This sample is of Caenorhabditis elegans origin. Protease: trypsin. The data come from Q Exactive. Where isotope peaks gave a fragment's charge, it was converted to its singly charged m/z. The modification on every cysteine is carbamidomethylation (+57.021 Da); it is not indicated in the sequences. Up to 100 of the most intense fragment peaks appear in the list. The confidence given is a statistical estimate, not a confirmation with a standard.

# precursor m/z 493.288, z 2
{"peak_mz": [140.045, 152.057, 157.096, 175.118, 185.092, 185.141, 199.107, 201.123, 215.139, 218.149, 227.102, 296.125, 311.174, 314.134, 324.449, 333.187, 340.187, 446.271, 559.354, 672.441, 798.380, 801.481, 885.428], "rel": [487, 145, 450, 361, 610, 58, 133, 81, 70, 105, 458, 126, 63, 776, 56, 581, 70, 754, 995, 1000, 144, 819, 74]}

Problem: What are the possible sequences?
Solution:
1. SPELLLGTR | 99%

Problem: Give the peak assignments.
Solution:
157.10,a(2)
175.12,y(1)
185.09,b(2)
199.11,int PE-CO
227.10,int PE
296.13,b(3)-H2O
314.13,b(3)
333.19,y(3)
340.19,int PEL
446.27,y(4)
559.35,y(5)
672.44,y(6)
801.48,y(7)

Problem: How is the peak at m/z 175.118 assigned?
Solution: The ion at m/z 175.118 is y(1), corresponding to the last residue (R), charge 1+.

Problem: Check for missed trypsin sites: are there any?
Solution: There are none.